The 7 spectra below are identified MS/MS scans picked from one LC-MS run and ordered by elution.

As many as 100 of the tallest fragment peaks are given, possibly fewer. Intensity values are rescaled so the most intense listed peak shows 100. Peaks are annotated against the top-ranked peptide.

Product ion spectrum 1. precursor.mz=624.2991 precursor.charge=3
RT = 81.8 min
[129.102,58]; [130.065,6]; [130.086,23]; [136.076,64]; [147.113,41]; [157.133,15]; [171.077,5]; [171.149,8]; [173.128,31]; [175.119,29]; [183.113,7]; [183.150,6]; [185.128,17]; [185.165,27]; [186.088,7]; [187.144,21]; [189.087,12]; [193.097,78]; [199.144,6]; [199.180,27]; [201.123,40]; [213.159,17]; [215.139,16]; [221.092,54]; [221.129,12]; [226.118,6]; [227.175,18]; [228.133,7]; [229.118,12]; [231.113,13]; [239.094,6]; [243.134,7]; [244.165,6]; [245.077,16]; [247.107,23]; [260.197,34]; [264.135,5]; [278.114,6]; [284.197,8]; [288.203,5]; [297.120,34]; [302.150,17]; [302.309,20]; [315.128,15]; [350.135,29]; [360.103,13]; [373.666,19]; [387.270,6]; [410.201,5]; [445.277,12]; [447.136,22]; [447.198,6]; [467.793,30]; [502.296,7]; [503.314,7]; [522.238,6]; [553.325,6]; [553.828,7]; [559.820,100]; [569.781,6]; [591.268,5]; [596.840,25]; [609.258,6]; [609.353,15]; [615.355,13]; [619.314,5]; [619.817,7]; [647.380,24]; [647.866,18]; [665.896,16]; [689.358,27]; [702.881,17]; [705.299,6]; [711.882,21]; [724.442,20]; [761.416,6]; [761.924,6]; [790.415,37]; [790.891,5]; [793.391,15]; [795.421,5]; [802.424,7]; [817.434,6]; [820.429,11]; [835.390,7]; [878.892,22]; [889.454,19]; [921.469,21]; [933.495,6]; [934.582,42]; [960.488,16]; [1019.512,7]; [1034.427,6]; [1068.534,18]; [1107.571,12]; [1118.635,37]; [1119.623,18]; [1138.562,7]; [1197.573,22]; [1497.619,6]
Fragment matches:
147.113	y1 +K
260.197	y2 +I
503.314	y4 +KD
790.415	y7 +TGE
921.469	y8 +M
1068.534	y9 +F
1197.573	y10 +E
835.390	y14(2+)
878.892	y15(2+) +S
201.123	b2 +IS
129.102	y1-18
130.086	y1-17
183.113	b2-18
173.128	a2
Putative IDs:
1. ISDDEIEFMTGEKDIK selected as M+1	confident
Formula: C80H128N18O31S; Order not fixed by the main ion series: D3-I6, T10-E12, K13-D14

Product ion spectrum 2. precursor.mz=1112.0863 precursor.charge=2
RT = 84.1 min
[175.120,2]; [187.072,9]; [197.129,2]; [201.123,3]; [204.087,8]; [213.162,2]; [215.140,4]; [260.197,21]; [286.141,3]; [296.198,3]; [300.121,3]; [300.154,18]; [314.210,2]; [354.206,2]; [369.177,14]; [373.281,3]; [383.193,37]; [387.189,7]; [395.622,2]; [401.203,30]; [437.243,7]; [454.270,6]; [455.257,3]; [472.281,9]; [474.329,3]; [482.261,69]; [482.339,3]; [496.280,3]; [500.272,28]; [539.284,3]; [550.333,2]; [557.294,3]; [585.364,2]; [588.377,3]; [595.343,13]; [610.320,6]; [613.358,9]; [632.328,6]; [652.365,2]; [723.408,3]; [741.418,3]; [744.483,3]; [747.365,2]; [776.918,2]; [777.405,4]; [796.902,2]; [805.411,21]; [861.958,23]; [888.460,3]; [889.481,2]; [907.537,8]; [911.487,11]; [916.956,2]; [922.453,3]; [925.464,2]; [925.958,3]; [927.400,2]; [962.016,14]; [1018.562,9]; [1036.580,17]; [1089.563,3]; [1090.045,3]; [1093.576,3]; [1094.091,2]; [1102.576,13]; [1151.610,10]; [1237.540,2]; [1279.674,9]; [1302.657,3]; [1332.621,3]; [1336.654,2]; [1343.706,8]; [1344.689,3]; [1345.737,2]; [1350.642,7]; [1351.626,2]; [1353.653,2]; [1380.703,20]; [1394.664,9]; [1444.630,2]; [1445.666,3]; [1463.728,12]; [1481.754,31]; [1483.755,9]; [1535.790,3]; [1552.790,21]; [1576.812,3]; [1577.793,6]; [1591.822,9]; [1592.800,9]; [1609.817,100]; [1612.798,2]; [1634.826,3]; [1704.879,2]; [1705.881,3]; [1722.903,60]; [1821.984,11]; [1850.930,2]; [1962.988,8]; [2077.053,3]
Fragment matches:
260.197	y2 +LK
373.281	y3 +I
474.329	y4 +T
588.377	y5 +N
744.483	y6 +R
907.537	y7 +Y
1036.580	y8 +E
1151.610	y9 +D
1279.674	y10 +Q
1380.703	y11 +T
1481.754	y12 +T
1552.790	y13 +A
1609.817	y14 +G
805.411	y14(2+)
1722.903	y15 +I
861.958	y15(2+)
1821.984	y16 +V
911.487	y16(2+)
962.016	y17(2+) +T
1018.562	y18(2+) +I
187.072	b2 +GE
300.154	b3 +I
401.203	b4 +T
500.272	b5 +V
613.358	b6 +I
741.418	b8 +GA
1634.826	b15
925.464	b17(2+) +NT
1962.988	b18 +I
1463.728	y12-18
1535.790	y13-17
1591.822	y14-18
1592.800	y14-17
796.902	y14-17(2+)
1704.879	y15-18
1705.881	y15-17
383.193	b4-18
482.261	b5-18
595.343	b6-18
652.365	b7-18
723.408	b8-18
472.281	a5
585.364	a6
1102.576	p-18(2+)
197.129	internal IT-18
201.123	internal TV
213.162	internal VI
215.140	internal IT
296.198	internal ITV-18
314.210	internal ITV
925.958	b17(2+) iso1
Putative IDs:
1. GEITVIGATTQDEYRNTILK selected as M+1	confident
Formula: C96H160N26O34; Order not fixed by the main ion series: G1-E2, L19-K20

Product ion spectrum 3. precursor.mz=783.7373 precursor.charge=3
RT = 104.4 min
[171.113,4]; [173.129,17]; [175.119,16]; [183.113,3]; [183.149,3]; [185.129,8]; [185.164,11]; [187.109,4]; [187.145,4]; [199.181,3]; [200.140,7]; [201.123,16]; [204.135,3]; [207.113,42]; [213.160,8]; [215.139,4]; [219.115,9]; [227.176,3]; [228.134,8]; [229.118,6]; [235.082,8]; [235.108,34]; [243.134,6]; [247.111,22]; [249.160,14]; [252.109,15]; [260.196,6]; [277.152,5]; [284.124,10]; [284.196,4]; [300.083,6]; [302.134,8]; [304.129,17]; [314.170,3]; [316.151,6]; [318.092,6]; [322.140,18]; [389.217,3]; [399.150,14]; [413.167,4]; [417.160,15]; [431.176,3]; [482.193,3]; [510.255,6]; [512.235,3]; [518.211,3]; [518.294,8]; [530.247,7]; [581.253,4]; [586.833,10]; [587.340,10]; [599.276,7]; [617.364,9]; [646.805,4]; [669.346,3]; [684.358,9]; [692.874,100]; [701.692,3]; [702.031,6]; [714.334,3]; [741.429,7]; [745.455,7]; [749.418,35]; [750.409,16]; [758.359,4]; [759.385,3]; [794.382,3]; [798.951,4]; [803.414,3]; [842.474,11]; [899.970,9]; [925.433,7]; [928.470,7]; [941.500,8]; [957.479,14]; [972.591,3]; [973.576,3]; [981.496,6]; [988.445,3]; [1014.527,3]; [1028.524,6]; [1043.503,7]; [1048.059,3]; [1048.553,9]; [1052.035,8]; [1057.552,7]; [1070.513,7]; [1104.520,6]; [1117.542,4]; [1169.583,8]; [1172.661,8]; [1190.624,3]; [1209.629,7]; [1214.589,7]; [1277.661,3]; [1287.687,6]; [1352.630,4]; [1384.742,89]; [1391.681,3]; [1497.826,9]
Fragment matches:
175.119	y1 +R
518.294	y4 +TLE
617.364	y5 +V
745.455	y6 +K
972.591	y8 +NL
1172.661	y10 +AE
586.833	y10(2+)
1287.687	y11 +D
1384.742	y12 +P
692.874	y12(2+)
1497.826	y13 +I
749.418	y13(2+)
798.951	y14(2+) +V
842.474	y15(2+) +S
1057.552	y19(2+)
235.108	b2 +YA
322.140	b3 +S
684.358	y12-17(2+)
1048.553	y19-18(2+)
304.129	b3-18
1043.503	b10-18
207.113	a2
173.129	internal SL-28
183.113	internal SL-18
185.164	internal VI-28
187.109	internal SV
187.145	internal TL-28
200.140	internal NL-28
201.123	internal SL
213.160	internal VI
215.139	internal TL
228.134	internal NL
229.118	internal LD
243.134	internal LE
284.124	internal PDA
300.083	internal DDS-18
302.134	internal DSV
316.151	internal SLD
318.092	internal DDS
413.167	internal PDAE
417.160	internal DDSV
431.176	internal SLDD
587.340	y10(2+) iso1
Putative IDs:
1. YASLDDSVIPDAENLKVTLER selected as M+1	confident
Formula: C102H166N26O37; Order not fixed by the main ion series: Y1-A2, L4-D6, A12-E13, N14-L15, T18-E20

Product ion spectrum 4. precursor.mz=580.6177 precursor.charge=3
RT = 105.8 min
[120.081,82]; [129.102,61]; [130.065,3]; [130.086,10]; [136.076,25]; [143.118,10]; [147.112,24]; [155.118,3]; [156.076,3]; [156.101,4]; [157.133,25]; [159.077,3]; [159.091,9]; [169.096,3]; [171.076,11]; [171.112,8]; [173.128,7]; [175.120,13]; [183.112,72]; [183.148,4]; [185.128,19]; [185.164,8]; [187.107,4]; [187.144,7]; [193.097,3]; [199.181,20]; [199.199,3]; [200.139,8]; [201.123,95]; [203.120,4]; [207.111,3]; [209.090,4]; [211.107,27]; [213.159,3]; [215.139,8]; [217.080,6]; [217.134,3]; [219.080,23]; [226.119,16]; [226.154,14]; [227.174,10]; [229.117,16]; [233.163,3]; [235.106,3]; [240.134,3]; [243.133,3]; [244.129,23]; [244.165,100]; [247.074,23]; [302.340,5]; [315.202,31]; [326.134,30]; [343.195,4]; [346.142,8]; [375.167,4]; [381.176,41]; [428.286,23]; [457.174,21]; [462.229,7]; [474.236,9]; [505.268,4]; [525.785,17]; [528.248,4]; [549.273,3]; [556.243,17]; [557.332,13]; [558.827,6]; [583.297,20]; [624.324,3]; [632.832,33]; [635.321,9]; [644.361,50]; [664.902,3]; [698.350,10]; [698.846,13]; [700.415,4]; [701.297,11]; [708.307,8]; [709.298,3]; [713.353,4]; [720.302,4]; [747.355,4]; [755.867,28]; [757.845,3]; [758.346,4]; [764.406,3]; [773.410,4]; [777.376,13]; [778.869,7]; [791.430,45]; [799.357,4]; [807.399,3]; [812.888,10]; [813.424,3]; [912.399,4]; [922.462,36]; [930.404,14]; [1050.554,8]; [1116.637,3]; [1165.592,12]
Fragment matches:
147.112	y1 +K
244.165	y2 +P
315.202	y3 +A
428.286	y4 +I
557.332	y5 +E
644.361	y6 +S
791.430	y7 +F
922.462	y8 +M
1050.554	y9 +K
525.785	y9(2+)
1165.592	y10 +D
583.297	y10(2+)
632.832	y11(2+) +V
698.350	y12(2+) +M
755.867	y13(2+) +D
229.117	b2 +EV
129.102	y1-18
130.086	y1-17
226.154	y2-18
773.410	y7-18
624.324	y11-17(2+)
747.355	y13-17(2+)
211.107	b2-18
326.134	b3-18
457.174	b4-18
556.243	b5-18
799.357	b7-18
930.404	b8-18
201.123	a2
157.133	internal IA-28
169.096	internal AP
185.128	internal IA
207.111	internal FS-28
215.139	internal EI-28
217.080	internal SE
219.080	internal DM-28
235.106	internal FS
243.133	internal EI
244.129	internal DK
247.074	internal DM
343.195	internal VDK
346.142	internal VDM
375.167	internal DKM
474.236	internal MVDK
120.081	imm(F)
698.846	y12(2+) iso1
Putative IDs:
1. EVDMVDKMFSEIAPK selected as M+1	confident
Formula: C76H123N17O25S2; Order not fixed by the main ion series: E1-V2

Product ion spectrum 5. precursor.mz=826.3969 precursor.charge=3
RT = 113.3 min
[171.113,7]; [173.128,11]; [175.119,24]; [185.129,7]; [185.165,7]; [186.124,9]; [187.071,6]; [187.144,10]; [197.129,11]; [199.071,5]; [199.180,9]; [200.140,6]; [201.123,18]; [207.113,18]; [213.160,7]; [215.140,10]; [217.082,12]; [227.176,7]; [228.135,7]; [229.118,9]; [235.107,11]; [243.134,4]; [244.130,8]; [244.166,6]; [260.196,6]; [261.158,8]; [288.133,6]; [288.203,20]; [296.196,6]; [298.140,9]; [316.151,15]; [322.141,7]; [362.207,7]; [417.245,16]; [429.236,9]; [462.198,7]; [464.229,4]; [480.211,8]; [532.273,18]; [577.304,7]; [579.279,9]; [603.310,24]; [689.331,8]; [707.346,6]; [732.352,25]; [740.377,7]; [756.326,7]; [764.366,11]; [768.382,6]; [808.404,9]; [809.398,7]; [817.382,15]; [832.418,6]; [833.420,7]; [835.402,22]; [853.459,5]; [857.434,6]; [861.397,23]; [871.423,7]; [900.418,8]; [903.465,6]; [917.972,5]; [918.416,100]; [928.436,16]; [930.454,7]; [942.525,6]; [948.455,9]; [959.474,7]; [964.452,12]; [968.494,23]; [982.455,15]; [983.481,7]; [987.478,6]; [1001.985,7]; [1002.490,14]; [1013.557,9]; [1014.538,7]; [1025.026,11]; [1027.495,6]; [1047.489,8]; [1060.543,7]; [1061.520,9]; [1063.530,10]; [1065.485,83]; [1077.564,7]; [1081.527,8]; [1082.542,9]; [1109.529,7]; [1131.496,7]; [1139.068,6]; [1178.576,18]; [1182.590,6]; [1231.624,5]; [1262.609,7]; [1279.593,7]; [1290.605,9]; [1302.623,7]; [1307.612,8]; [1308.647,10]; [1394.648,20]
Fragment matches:
175.119	y1 +R
288.203	y2 +L
417.245	y3 +E
532.273	y4 +D
603.310	y5 +A
732.352	y6 +E
861.397	y7 +E
918.416	y8 +G
1065.485	y9 +F
1178.576	y10 +I
1307.612	y11 +E
1394.648	y12 +S
235.107	b2 +AY
322.141	b3 +S
480.211	b5 +SA
579.279	b6 +V
707.346	b8 +GA
764.366	b9 +G
835.402	b10 +A
982.455	b11 +F
1081.527	b12 +V
900.418	y8-18
1047.489	y9-18
1290.605	y11-17
462.198	b5-18
689.331	b8-18
817.382	b10-18
964.452	b11-18
1063.530	b12-18
1279.593	b14-18
207.113	a2
171.113	internal AV
187.071	internal GE
199.071	internal SE-18
215.140	internal EI-28
217.082	internal SE
228.135	internal AVG
243.134	internal EI
261.158	internal IF
298.140	internal VSE-18
316.151	internal VSE
429.236	internal VSEI
Putative IDs:
1. AYSSAVGAGAFVSEIFGEEADELR selected as M+2	confident
Formula: C109H163N27O39; Order not fixed by the main ion series: A1-Y2, S4-A5, G7-A8

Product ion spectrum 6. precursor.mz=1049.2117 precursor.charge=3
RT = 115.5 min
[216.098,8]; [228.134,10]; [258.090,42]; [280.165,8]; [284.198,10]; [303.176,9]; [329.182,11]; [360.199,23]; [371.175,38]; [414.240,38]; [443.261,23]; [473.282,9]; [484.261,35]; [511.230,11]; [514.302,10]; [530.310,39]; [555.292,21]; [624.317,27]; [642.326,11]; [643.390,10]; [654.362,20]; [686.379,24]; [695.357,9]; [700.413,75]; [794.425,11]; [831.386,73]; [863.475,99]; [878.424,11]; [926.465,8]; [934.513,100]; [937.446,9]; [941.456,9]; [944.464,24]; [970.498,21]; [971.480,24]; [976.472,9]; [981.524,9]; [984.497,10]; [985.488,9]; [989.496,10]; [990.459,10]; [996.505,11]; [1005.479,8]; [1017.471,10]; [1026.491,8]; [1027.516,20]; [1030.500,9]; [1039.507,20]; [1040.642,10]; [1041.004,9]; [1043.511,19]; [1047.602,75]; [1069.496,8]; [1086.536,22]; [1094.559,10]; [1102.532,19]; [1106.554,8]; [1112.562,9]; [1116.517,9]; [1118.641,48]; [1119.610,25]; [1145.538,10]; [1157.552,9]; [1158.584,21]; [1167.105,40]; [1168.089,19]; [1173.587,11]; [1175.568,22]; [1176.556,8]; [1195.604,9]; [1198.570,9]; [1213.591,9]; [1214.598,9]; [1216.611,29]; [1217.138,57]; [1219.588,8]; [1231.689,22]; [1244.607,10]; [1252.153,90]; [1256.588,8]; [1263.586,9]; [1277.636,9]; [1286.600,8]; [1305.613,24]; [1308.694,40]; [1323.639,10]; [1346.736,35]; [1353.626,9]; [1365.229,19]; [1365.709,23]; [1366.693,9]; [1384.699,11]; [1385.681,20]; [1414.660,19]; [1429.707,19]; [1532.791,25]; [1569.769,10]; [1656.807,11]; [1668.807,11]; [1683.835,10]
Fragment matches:
303.176	y3 +GAR
360.199	y4 +G
473.282	y5 +I
530.310	y6 +G
643.390	y7 +L
700.413	y8 +G
863.475	y9 +Y
934.513	y10 +A
1047.602	y11 +L
1118.641	y12 +A
1346.736	y14 +DL
1167.105	y23(2+)
1216.611	y24(2+) +V
1252.153	y25(2+) +A
1308.694	y26(2+) +I
1365.229	y27(2+) +L
642.326	b6
1158.584	y23-17(2+)
511.230	b5-18
624.317	b6-18
695.357	b7-18
794.425	b8-18
1005.479	b19-17(2+)
1041.004	b20-17(2+)
1214.598	b23-17(2+)
1384.699	b27-17(2+)
228.134	a3
258.090	internal PC[+57.0215]
284.198	internal IAV
371.175	internal PC[+57.0215]L
484.261	internal PC[+57.0215]LI
654.362	internal PC[+57.0215]LIAV
Putative IDs:
1. GTPC[+57.0215]LIAVEQDATGKAWDLALAYGLGIGGAR selected as M+1	confident
Formula: C139H222N38O43S; Order not fixed by the main ion series: G1-C4, E9-W17, D18-L19, G29-R31

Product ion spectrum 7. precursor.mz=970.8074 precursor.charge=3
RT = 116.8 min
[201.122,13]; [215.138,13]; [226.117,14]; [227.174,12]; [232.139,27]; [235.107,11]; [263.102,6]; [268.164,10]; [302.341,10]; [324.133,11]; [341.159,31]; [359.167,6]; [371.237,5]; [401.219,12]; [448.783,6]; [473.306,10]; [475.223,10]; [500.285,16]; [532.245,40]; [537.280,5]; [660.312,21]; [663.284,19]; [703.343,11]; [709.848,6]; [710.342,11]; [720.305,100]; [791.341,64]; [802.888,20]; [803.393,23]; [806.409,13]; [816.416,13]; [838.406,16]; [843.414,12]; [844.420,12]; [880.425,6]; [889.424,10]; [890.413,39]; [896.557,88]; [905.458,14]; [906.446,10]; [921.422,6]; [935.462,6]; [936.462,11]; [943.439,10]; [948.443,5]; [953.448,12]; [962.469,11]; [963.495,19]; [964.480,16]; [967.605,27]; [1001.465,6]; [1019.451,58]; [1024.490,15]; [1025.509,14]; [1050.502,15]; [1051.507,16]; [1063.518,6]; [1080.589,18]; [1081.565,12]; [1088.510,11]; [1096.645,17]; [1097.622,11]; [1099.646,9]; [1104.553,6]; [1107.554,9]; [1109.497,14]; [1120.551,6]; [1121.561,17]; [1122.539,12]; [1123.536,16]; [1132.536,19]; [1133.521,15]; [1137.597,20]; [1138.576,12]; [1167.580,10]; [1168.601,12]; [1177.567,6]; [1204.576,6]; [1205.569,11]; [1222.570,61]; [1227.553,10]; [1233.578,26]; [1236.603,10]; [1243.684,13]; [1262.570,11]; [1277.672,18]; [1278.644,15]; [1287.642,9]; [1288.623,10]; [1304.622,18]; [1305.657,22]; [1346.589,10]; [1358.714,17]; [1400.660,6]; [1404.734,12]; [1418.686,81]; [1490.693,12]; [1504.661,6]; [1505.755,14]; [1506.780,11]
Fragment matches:
232.139	y2 +GR
475.223	y4 +QD
532.245	y5 +G
663.284	y6 +M
720.305	y7 +G
791.341	y8 +A
890.413	y9 +V
1019.451	y10 +E
1132.536	y11 +L
1233.578	y12 +T
1304.622	y13 +A
1490.693	y14 +W
703.343	b6
816.416	b7 +L
963.495	b8 +F
1107.554	b10 +SG
1222.570	b11 +D
1418.686	b13 +PV
921.422	y18-17(2+)
1400.660	b13-18
341.159	internal WAT-18
359.167	internal WAT
Putative IDs:
1. IPSYNQLFSGDPVWATLEVAGMGQDGR selected as M+2	confident
Formula: C129H194N34O41S; Order not fixed by the main ion series: I1-Q6, S9-G10, P12-V13, Q24-D25, G26-R27

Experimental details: Digestion of the proteins employed trypsin.